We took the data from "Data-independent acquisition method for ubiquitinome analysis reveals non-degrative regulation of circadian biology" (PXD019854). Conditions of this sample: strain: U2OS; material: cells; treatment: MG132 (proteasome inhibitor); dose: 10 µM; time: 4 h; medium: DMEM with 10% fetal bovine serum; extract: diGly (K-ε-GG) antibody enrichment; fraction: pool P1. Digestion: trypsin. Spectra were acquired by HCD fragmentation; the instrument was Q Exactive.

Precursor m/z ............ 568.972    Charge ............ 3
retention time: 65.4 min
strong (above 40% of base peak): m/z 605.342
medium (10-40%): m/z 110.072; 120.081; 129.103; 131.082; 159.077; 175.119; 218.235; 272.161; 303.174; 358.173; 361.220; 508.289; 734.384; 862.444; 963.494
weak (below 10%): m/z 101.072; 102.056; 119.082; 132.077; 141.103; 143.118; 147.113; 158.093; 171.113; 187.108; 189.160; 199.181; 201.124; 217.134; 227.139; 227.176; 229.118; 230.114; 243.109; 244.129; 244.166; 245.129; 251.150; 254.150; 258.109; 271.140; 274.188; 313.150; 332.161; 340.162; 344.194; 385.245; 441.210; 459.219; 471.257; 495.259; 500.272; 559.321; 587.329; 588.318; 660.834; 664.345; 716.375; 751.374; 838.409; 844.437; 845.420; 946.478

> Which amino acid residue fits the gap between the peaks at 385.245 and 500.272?
A gap of 115.027 fits aspartate (D), residue mass 115.027.

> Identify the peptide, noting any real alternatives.
* TGLIDK(gg)TQEPFSVR | secure

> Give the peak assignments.
y5 = 605.34 | b3 = 272.16 | b2 = 159.08 | y1 = 175.12 | y5++ = 303.17 | y4 = 508.29 | y3 = 361.22 | imm(F) = 120.08 | y6 = 734.38 | y8 = 963.49 | a2 = 131.08 | y7 = 862.44 | internal-DK(gg) = 358.17 | internal-PF-CO = 217.13 | internal-LI-CO = 199.18 | internal-TQ = 230.11 | internal-DK(gg)T = 459.22 | imm(Q) = 101.07 | internal-SV = 187.11 | y3-NH3 = 344.19 | internal-GL-CO = 143.12 | internal-IDK(gg) = 471.26 | y5-NH3 = 588.32 | y7-NH3 = 845.42 | y2 = 274.19 | imm(E) = 102.06 | internal-LI = 227.18 | y6-H2O = 716.38 | internal-PFS = 332.16 | internal-DK(gg)T-H2O = 441.21 | internal-ID-CO = 201.12 | b5 = 500.27 | internal-PF = 245.13 | y1-NH3 = 158.09 | b3-H2O = 254.15 | internal-ID = 229.12 | internal-QE = 258.11 | internal-GL = 171.11 | y5-H2O = 587.33 | y10++ = 660.83 | y7-H2O = 844.44 | b4 = 385.25 | a3 = 244.17

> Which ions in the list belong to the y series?
y1, y2, y3, y4, y5, y6, y7, y8 and y10.

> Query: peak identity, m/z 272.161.
At m/z 272.161 the ion is b3, which denotes the first 3 residues (TGL), charge 1+.

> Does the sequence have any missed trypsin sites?
No missed cleavages.

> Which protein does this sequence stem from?
mRNA-capping enzyme (RNGTT, O60942), residues 398 to 411.